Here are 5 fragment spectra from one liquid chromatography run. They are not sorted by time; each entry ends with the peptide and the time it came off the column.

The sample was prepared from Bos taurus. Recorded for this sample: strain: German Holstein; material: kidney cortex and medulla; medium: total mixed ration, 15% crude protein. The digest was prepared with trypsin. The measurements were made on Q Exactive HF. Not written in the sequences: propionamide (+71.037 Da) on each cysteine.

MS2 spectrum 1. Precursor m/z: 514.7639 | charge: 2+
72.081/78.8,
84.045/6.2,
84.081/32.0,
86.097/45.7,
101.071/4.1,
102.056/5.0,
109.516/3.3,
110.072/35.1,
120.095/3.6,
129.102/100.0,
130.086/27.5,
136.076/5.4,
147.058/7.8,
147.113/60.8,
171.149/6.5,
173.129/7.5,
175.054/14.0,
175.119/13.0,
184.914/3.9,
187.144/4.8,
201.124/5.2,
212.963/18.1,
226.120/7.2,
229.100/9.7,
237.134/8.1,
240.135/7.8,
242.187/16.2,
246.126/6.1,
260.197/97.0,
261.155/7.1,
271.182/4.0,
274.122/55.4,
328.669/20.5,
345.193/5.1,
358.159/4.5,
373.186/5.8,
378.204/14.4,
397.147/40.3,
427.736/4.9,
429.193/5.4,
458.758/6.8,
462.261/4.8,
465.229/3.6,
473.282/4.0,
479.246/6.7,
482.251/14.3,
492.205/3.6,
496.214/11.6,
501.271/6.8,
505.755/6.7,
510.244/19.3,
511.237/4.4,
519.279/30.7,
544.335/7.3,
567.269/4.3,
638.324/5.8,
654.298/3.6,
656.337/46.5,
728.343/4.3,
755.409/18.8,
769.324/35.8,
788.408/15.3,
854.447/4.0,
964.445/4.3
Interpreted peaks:
| m/z | ion |
|---|---|
| 147.113 | y1 |
| 260.197 | y2 |
| 462.261 | y4 |
| 519.279 | y5 |
| 656.337 | y6 |
| 328.669 | y6^2+ |
| 755.409 | y7 |
| 378.204 | y7^2+ |
| 427.736 | y8^2+ |
| 274.122 | b2 |
| 373.186 | b3 |
| 510.244 | b4 |
| 567.269 | b5 |
| 654.298 | b6 |
| 769.324 | b7 |
| 129.102 | y1-H2O |
| 130.086 | y1-NH3 |
| 242.187 | y2-H2O |
| 501.271 | y5-H2O |
| 638.324 | y6-H2O |
| 147.058 | a1 |
| 246.126 | a2 |
| 345.193 | a3 |
| 482.251 | a4 |
| 505.755 | p-H2O^2+ |
| 237.134 | internal VH |
| 397.147 | internal HGSD |
| 72.081 | immonium V |
| 84.081 | immonium K-NH3 |
| 86.097 | immonium L/I |
| 110.072 | immonium H |
Suggested sequence: CVVHGSDLK
Probability: 0.99
Other contenders: nothing close
Recorded at 29.0 min

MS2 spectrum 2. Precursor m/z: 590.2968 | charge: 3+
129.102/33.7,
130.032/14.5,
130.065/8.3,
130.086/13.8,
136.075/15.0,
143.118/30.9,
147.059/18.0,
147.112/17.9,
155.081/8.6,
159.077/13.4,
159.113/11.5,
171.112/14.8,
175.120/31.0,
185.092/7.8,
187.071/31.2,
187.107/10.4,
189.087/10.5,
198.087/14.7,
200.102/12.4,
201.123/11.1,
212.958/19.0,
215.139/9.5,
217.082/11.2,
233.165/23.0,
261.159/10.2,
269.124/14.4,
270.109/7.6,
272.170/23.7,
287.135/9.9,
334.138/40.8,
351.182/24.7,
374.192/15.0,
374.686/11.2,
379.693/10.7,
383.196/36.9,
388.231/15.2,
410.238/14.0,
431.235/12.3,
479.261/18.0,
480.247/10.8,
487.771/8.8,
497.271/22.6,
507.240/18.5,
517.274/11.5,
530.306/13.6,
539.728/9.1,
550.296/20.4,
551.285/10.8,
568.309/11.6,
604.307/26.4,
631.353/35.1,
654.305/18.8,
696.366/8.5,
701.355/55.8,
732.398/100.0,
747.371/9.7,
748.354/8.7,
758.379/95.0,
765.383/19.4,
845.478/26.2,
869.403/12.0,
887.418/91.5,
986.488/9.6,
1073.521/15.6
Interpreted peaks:
| m/z | ion |
|---|---|
| 175.120 | y1 |
| 388.231 | y3 |
| 517.274 | y4 |
| 604.307 | y5 |
| 701.355 | y6 |
| 351.182 | y6^2+ |
| 758.379 | y7 |
| 379.693 | y7^2+ |
| 887.418 | y8 |
| 986.488 | y9 |
| 1073.521 | y10 |
| 287.135 | b3 |
| 497.271 | b5 |
| 568.309 | b6 |
| 696.366 | b7 |
| 869.403 | y8-H2O |
| 269.124 | b3-H2O |
| 270.109 | b3-NH3 |
| 479.261 | b5-H2O |
| 480.247 | b5-NH3 |
| 550.296 | b6-H2O |
| 551.285 | b6-NH3 |
| 765.383 | b8-H2O |
| 155.081 | internal GP |
| 159.077 | internal GT |
| 159.113 | internal SV-CO |
| 185.092 | internal PS |
| 187.071 | internal EG |
| 187.107 | internal SV |
| 189.087 | internal SE-CO |
| 200.102 | internal AQ |
| 217.082 | internal SE |
| 410.238 | internal PLAQ |
Suggested sequence: QGTPLAQSVEGPSENVR
Probability: 0.99
Other contenders: nothing close
Recorded at 44.0 min

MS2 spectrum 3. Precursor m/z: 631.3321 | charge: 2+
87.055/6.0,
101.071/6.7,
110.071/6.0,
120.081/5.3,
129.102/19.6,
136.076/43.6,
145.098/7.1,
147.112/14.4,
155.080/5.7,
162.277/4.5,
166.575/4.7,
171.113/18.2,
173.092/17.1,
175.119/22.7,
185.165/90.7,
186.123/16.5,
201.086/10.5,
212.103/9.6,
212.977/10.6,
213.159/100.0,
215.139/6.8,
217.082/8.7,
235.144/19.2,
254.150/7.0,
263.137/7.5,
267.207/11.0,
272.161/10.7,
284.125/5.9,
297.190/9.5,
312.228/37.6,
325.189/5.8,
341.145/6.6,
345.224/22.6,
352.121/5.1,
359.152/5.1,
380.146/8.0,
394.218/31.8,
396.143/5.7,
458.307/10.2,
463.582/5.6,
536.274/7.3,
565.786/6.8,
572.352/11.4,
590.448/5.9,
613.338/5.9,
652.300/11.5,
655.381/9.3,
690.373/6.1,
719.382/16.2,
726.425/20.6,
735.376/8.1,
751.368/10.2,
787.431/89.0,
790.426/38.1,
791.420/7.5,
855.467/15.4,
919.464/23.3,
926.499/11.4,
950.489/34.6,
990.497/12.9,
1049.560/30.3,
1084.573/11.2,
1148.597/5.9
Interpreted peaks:
| m/z | ion |
|---|---|
| 175.119 | y1 |
| 345.224 | y3 |
| 458.307 | y4 |
| 572.352 | y5 |
| 719.382 | y6 |
| 790.426 | y7 |
| 919.464 | y8 |
| 990.497 | y9 |
| 171.113 | b2 |
| 272.161 | b3 |
| 726.425 | y7-CH4SO |
| 855.467 | y8-CH4SO |
| 926.499 | y9-CH4SO |
| 1084.573 | y11-CH4SO |
| 565.786 | y11-H2O^2+ |
| 254.150 | b3-H2O |
| 325.189 | b4-H2O |
| 87.055 | immonium N |
Suggested sequence: IGTAEAM(+15.99)NLGIR
Probability: 0.99
Other contenders: nothing close
Recorded at 46.1 min

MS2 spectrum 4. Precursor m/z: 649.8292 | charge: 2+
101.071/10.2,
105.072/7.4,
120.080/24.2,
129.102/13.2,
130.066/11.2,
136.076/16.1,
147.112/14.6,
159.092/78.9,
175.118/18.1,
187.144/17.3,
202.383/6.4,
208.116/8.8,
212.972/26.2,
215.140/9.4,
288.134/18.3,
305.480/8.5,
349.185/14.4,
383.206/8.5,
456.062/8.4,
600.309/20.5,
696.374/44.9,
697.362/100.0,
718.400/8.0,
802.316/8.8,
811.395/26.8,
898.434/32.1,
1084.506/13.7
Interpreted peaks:
| m/z | ion |
|---|---|
| 175.118 | y1 |
| 600.309 | y6 |
| 697.362 | y7 |
| 349.185 | y7^2+ |
| 811.395 | y8 |
| 898.434 | y9 |
| 1084.506 | y10 |
| 215.140 | b2 |
| 383.206 | b3-H2O |
| 187.144 | a2 |
| 288.134 | internal TW |
| 159.092 | immonium W |
Suggested sequence: ITWSNPPAQ(+0.98)GAR
Probability: 0.90
Other contenders: nothing close
Recorded at 42.7 min

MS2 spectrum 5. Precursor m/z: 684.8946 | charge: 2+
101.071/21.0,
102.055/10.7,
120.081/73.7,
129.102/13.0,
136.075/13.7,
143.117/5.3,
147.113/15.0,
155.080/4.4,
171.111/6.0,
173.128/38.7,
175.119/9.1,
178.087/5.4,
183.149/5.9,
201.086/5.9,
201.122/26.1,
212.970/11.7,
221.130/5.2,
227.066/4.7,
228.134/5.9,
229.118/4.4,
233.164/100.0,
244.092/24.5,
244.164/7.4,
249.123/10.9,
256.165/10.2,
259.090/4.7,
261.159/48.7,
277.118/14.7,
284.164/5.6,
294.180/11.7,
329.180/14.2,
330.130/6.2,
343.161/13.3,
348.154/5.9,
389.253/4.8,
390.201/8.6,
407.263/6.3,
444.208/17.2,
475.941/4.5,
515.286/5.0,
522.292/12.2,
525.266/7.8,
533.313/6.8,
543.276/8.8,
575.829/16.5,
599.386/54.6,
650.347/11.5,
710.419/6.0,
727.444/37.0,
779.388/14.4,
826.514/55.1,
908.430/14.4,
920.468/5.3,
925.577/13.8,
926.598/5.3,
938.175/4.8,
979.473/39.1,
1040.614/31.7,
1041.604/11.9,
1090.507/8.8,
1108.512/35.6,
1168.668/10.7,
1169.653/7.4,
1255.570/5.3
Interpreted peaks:
| m/z | ion |
|---|---|
| 175.119 | y1 |
| 389.253 | y3 |
| 599.386 | y5 |
| 727.444 | y6 |
| 826.514 | y7 |
| 925.577 | y8 |
| 1040.614 | y9 |
| 1168.668 | y10 |
| 201.122 | b2 |
| 329.180 | b3 |
| 444.208 | b4 |
| 543.276 | b5 |
| 710.419 | y6-NH3 |
| 575.829 | y10-H2O^2+ |
| 525.266 | b5-H2O |
| 173.128 | a2 |
| 343.161 | internal QDV |
| 101.071 | immonium Q |
Suggested sequence: SIQDVVQPLTLR
Probability: 0.99
Other contenders: nothing close
Recorded at 72.7 min